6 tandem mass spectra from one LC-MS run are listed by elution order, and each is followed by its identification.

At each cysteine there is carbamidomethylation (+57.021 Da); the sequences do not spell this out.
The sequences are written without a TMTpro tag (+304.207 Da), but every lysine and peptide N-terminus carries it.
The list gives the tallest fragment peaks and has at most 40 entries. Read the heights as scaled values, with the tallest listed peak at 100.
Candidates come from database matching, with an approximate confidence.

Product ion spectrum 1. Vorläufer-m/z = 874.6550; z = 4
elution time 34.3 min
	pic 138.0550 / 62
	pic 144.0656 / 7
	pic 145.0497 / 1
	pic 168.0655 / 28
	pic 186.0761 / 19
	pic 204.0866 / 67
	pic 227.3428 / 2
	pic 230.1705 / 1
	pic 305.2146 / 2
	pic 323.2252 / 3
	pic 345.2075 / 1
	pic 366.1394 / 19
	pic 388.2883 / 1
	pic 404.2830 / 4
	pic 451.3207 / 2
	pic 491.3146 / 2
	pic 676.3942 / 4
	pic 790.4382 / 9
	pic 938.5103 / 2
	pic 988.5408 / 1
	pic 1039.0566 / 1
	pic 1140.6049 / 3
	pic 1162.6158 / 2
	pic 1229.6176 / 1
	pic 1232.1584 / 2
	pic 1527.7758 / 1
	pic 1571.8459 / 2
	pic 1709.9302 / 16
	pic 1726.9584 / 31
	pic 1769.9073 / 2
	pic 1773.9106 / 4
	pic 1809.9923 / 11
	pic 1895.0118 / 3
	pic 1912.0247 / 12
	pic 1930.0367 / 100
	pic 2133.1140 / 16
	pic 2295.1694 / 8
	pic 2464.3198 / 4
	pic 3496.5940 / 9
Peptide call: VSGQNPTSSNK with an N-glycan of about 1769 Da, composition not settled
Reliability: 90%
Peaks accounted for:
	pic 138.0550 / 62 HexNAc fragment
	pic 144.0656 / 7 HexNAc fragment
	pic 145.0497 / 1 n/a
	pic 168.0655 / 28 HexNAc-2H2O
	pic 186.0761 / 19 HexNAc-H2O
	pic 204.0866 / 67 HexNAc
	pic 227.3428 / 2 n/a
	pic 230.1705 / 1 n/a
	pic 305.2146 / 2 cleaved tag
	pic 323.2252 / 3 n/a
	pic 345.2075 / 1 n/a
	pic 366.1394 / 19 HexHexNAc
	pic 388.2883 / 1 n/a
	pic 404.2830 / 4 b1
	pic 451.3207 / 2 y1
	pic 491.3146 / 2 b2
	pic 676.3942 / 4 b4
	pic 790.4382 / 9 b5
	pic 938.5103 / 2 n/a
	pic 988.5408 / 1 b7
	pic 1039.0566 / 1 n/a
	pic 1140.6049 / 3 n/a
	pic 1162.6158 / 2 n/a
	pic 1229.6176 / 1 n/a
	pic 1232.1584 / 2 n/a
	pic 1527.7758 / 1 n/a
	pic 1571.8459 / 2 n/a
	pic 1709.9302 / 16 n/a
	pic 1726.9584 / 31 Y0
	pic 1769.9073 / 2 n/a
	pic 1773.9106 / 4 n/a
	pic 1809.9923 / 11 n/a
	pic 1895.0118 / 3 n/a
	pic 1912.0247 / 12 n/a
	pic 1930.0367 / 100 Y1
	pic 2133.1140 / 16 Y2
	pic 2295.1694 / 8 Y3
	pic 2464.3198 / 4 n/a
	pic 3496.5940 / 9 n/a

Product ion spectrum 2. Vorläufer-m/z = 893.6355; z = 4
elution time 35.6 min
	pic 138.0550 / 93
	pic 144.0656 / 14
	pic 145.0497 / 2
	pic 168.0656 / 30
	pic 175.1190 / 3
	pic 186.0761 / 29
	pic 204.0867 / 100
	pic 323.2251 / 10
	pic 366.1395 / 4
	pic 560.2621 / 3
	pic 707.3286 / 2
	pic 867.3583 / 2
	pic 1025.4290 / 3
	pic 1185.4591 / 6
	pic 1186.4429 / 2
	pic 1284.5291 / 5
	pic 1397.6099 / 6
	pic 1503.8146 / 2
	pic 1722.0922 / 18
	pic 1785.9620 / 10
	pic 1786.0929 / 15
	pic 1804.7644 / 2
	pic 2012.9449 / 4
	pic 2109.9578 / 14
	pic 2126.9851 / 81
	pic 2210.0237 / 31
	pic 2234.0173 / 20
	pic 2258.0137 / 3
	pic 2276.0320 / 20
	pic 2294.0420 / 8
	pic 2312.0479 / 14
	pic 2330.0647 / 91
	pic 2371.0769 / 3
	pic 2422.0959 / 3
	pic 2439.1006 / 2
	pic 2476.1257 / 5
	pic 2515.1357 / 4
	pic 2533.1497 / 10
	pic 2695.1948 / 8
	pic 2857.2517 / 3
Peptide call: N[Glycan:HexNAc4Hex3Fuc1]SSHLVCSACFGPCAR
Reliability: 90%
Peaks accounted for:
	pic 138.0550 / 93 HexNAc fragment
	pic 144.0656 / 14 HexNAc fragment
	pic 145.0497 / 2 n/a
	pic 168.0656 / 30 HexNAc-2H2O
	pic 175.1190 / 3 y1
	pic 186.0761 / 29 HexNAc-H2O
	pic 204.0867 / 100 HexNAc
	pic 323.2251 / 10 n/a
	pic 366.1395 / 4 HexHexNAc
	pic 560.2621 / 3 y5
	pic 707.3286 / 2 y6
	pic 867.3583 / 2 y7
	pic 1025.4290 / 3 y9
	pic 1185.4591 / 6 y10
	pic 1186.4429 / 2 n/a
	pic 1284.5291 / 5 y11
	pic 1397.6099 / 6 y12
	pic 1503.8146 / 2 n/a
	pic 1722.0922 / 18 n/a
	pic 1785.9620 / 10 n/a
	pic 1786.0929 / 15 n/a
	pic 1804.7644 / 2 n/a
	pic 2012.9449 / 4 n/a
	pic 2109.9578 / 14 n/a
	pic 2126.9851 / 81 Y0
	pic 2210.0237 / 31 n/a
	pic 2234.0173 / 20 n/a
	pic 2258.0137 / 3 n/a
	pic 2276.0320 / 20 n/a
	pic 2294.0420 / 8 n/a
	pic 2312.0479 / 14 n/a
	pic 2330.0647 / 91 Y1
	pic 2371.0769 / 3 n/a
	pic 2422.0959 / 3 n/a
	pic 2439.1006 / 2 n/a
	pic 2476.1257 / 5 Y1+Fuc
	pic 2515.1357 / 4 n/a
	pic 2533.1497 / 10 Y2
	pic 2695.1948 / 8 Y3
	pic 2857.2517 / 3 Y4

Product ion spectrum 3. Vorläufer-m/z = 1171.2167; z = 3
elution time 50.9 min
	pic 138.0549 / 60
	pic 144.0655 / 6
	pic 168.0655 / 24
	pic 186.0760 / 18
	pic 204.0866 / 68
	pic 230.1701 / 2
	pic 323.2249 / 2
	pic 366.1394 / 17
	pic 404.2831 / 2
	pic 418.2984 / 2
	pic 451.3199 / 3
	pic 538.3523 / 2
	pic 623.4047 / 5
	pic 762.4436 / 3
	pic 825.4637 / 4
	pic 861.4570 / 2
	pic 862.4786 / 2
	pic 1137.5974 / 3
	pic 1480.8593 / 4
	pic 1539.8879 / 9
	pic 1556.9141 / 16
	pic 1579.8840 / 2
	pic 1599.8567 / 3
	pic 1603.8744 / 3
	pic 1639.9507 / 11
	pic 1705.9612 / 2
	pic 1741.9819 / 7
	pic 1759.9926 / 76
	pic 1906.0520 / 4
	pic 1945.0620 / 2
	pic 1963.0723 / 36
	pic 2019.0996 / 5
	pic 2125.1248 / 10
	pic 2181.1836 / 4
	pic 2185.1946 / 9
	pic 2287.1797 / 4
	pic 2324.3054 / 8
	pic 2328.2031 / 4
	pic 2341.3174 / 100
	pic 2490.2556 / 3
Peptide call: ITNVSDATK, glycosylated (about 1955 Da of glycan, composition uncertain)
Reliability: 90%
Peaks accounted for:
	pic 138.0549 / 60 HexNAc fragment
	pic 144.0655 / 6 HexNAc fragment
	pic 168.0655 / 24 HexNAc-2H2O
	pic 186.0760 / 18 HexNAc-H2O
	pic 204.0866 / 68 HexNAc
	pic 230.1701 / 2 n/a
	pic 323.2249 / 2 n/a
	pic 366.1394 / 17 HexHexNAc
	pic 404.2831 / 2 n/a
	pic 418.2984 / 2 b1
	pic 451.3199 / 3 y1
	pic 538.3523 / 2 n/a
	pic 623.4047 / 5 y3
	pic 762.4436 / 3 n/a
	pic 825.4637 / 4 y5
	pic 861.4570 / 2 n/a
	pic 862.4786 / 2 n/a
	pic 1137.5974 / 3 n/a
	pic 1480.8593 / 4 n/a
	pic 1539.8879 / 9 n/a
	pic 1556.9141 / 16 Y0
	pic 1579.8840 / 2 n/a
	pic 1599.8567 / 3 n/a
	pic 1603.8744 / 3 n/a
	pic 1639.9507 / 11 n/a
	pic 1705.9612 / 2 n/a
	pic 1741.9819 / 7 n/a
	pic 1759.9926 / 76 Y1
	pic 1906.0520 / 4 n/a
	pic 1945.0620 / 2 n/a
	pic 1963.0723 / 36 Y2
	pic 2019.0996 / 5 n/a
	pic 2125.1248 / 10 Y3
	pic 2181.1836 / 4 n/a
	pic 2185.1946 / 9 n/a
	pic 2287.1797 / 4 Y4
	pic 2324.3054 / 8 n/a
	pic 2328.2031 / 4 n/a
	pic 2341.3174 / 100 n/a
	pic 2490.2556 / 3 n/a

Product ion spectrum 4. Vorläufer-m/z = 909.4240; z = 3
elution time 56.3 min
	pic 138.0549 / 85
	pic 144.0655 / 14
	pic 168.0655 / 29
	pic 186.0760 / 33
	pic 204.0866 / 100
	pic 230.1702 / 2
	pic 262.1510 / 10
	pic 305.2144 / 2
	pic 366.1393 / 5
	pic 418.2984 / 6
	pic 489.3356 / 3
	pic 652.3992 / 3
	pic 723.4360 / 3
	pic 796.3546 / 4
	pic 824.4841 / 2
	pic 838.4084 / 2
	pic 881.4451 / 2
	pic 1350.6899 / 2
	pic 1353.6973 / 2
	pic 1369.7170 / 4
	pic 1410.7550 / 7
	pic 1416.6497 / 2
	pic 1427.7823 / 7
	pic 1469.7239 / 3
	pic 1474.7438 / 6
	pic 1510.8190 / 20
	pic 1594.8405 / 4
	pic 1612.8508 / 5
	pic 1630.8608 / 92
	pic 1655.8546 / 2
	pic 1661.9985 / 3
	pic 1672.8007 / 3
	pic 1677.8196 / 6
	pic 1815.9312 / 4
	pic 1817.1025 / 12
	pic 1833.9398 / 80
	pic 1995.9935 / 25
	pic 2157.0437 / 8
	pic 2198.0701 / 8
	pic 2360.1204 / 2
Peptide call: LAYATIN[Glycan:HexNAc4Hex3]DSR
Reliability: 90%
Peaks accounted for:
	pic 138.0549 / 85 HexNAc fragment
	pic 144.0655 / 14 HexNAc fragment
	pic 168.0655 / 29 HexNAc-2H2O
	pic 186.0760 / 33 HexNAc-H2O
	pic 204.0866 / 100 HexNAc
	pic 230.1702 / 2 n/a
	pic 262.1510 / 10 y2
	pic 305.2144 / 2 cleaved tag
	pic 366.1393 / 5 HexHexNAc
	pic 418.2984 / 6 b1
	pic 489.3356 / 3 b2
	pic 652.3992 / 3 b3
	pic 723.4360 / 3 b4
	pic 796.3546 / 4 n/a
	pic 824.4841 / 2 b5
	pic 838.4084 / 2 n/a
	pic 881.4451 / 2 n/a
	pic 1350.6899 / 2 n/a
	pic 1353.6973 / 2 n/a
	pic 1369.7170 / 4 n/a
	pic 1410.7550 / 7 n/a
	pic 1416.6497 / 2 n/a
	pic 1427.7823 / 7 Y0
	pic 1469.7239 / 3 n/a
	pic 1474.7438 / 6 n/a
	pic 1510.8190 / 20 n/a
	pic 1594.8405 / 4 n/a
	pic 1612.8508 / 5 n/a
	pic 1630.8608 / 92 Y1
	pic 1655.8546 / 2 n/a
	pic 1661.9985 / 3 n/a
	pic 1672.8007 / 3 n/a
	pic 1677.8196 / 6 n/a
	pic 1815.9312 / 4 n/a
	pic 1817.1025 / 12 n/a
	pic 1833.9398 / 80 Y2
	pic 1995.9935 / 25 Y3
	pic 2157.0437 / 8 n/a
	pic 2198.0701 / 8 n/a
	pic 2360.1204 / 2 n/a

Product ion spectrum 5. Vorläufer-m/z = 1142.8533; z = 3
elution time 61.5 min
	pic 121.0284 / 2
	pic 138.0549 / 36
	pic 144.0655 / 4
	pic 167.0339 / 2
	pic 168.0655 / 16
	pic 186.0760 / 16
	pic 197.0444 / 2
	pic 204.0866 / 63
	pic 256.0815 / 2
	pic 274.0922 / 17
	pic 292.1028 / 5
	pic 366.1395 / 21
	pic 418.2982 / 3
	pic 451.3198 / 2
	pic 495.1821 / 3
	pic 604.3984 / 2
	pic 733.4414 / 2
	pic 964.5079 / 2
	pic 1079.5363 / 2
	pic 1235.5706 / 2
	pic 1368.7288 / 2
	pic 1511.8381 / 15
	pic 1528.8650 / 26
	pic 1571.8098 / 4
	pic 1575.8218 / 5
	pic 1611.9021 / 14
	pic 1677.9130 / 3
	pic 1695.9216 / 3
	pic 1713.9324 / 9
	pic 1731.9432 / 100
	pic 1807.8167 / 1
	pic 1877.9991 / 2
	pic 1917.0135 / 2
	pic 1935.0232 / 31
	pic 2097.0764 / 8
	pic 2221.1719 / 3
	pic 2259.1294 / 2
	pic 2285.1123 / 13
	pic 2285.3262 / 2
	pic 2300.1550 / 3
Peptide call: LSVECAN[Glycan:HexNAc4Hex4Fuc1NeuAc1]K
Reliability: 90%
Peaks accounted for:
	pic 121.0284 / 2 n/a
	pic 138.0549 / 36 HexNAc fragment
	pic 144.0655 / 4 HexNAc fragment
	pic 167.0339 / 2 n/a
	pic 168.0655 / 16 HexNAc-2H2O
	pic 186.0760 / 16 HexNAc-H2O
	pic 197.0444 / 2 n/a
	pic 204.0866 / 63 HexNAc
	pic 256.0815 / 2 n/a
	pic 274.0922 / 17 NeuAc-H2O
	pic 292.1028 / 5 NeuAc
	pic 366.1395 / 21 HexHexNAc
	pic 418.2982 / 3 b1
	pic 451.3198 / 2 y1
	pic 495.1821 / 3 n/a
	pic 604.3984 / 2 b3
	pic 733.4414 / 2 b4
	pic 964.5079 / 2 b6
	pic 1079.5363 / 2 n/a
	pic 1235.5706 / 2 n/a
	pic 1368.7288 / 2 n/a
	pic 1511.8381 / 15 n/a
	pic 1528.8650 / 26 Y0
	pic 1571.8098 / 4 n/a
	pic 1575.8218 / 5 n/a
	pic 1611.9021 / 14 n/a
	pic 1677.9130 / 3 n/a
	pic 1695.9216 / 3 n/a
	pic 1713.9324 / 9 n/a
	pic 1731.9432 / 100 Y1
	pic 1807.8167 / 1 n/a
	pic 1877.9991 / 2 Y1+Fuc
	pic 1917.0135 / 2 n/a
	pic 1935.0232 / 31 Y2
	pic 2097.0764 / 8 Y3
	pic 2221.1719 / 3 n/a
	pic 2259.1294 / 2 Y4
	pic 2285.1123 / 13 n/a
	pic 2285.3262 / 2 n/a
	pic 2300.1550 / 3 n/a

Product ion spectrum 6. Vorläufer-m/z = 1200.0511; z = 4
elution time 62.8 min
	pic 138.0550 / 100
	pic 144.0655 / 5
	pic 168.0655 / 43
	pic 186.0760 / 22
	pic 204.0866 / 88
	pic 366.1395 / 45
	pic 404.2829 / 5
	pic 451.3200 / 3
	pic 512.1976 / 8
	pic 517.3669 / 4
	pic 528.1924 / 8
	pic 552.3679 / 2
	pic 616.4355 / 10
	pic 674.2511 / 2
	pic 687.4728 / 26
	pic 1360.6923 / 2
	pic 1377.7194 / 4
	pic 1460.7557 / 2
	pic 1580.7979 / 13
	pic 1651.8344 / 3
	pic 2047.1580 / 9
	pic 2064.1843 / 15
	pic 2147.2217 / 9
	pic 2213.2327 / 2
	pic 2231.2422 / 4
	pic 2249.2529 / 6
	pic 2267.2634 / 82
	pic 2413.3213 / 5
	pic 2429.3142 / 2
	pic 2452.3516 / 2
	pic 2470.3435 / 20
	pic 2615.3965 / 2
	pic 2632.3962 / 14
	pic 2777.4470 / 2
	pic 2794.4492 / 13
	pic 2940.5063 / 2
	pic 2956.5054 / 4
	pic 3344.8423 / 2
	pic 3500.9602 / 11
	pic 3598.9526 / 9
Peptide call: VLVAPPSEEANTTK plus an N-glycan near 2733 Da; its composition is open
Reliability: 90%
Peaks accounted for:
	pic 138.0550 / 100 HexNAc fragment
	pic 144.0655 / 5 HexNAc fragment
	pic 168.0655 / 43 HexNAc-2H2O
	pic 186.0760 / 22 HexNAc-H2O
	pic 204.0866 / 88 HexNAc
	pic 366.1395 / 45 HexHexNAc
	pic 404.2829 / 5 b1
	pic 451.3200 / 3 y1
	pic 512.1976 / 8 HexHexNAcFuc
	pic 517.3669 / 4 b2
	pic 528.1924 / 8 Hex2HexNAc
	pic 552.3679 / 2 y2
	pic 616.4355 / 10 b3
	pic 674.2511 / 2 n/a
	pic 687.4728 / 26 b4
	pic 1360.6923 / 2 y10-NH3
	pic 1377.7194 / 4 y10
	pic 1460.7557 / 2 n/a
	pic 1580.7979 / 13 n/a
	pic 1651.8344 / 3 n/a
	pic 2047.1580 / 9 n/a
	pic 2064.1843 / 15 Y0
	pic 2147.2217 / 9 n/a
	pic 2213.2327 / 2 n/a
	pic 2231.2422 / 4 n/a
	pic 2249.2529 / 6 n/a
	pic 2267.2634 / 82 Y1
	pic 2413.3213 / 5 Y1+Fuc
	pic 2429.3142 / 2 n/a
	pic 2452.3516 / 2 n/a
	pic 2470.3435 / 20 Y2
	pic 2615.3965 / 2 n/a
	pic 2632.3962 / 14 Y3
	pic 2777.4470 / 2 n/a
	pic 2794.4492 / 13 Y4
	pic 2940.5063 / 2 n/a
	pic 2956.5054 / 4 Y5
	pic 3344.8423 / 2 n/a
	pic 3500.9602 / 11 n/a
	pic 3598.9526 / 9 n/a

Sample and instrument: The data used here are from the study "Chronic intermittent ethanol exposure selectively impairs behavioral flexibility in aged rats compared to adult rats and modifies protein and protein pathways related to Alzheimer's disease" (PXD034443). The biological source of the sample is Rattus norvegicus. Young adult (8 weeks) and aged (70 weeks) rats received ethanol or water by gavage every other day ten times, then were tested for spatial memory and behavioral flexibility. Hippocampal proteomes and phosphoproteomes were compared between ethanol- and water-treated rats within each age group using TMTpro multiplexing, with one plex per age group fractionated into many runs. Experimental condition: material: hippocampus; time: young adult (8 weeks old at start); tmt mix: ethanol gavage and water gavage rats; fraction: 1. The peptides result from digestion with trypsin. For these measurements the instrument was Q Exactive HF.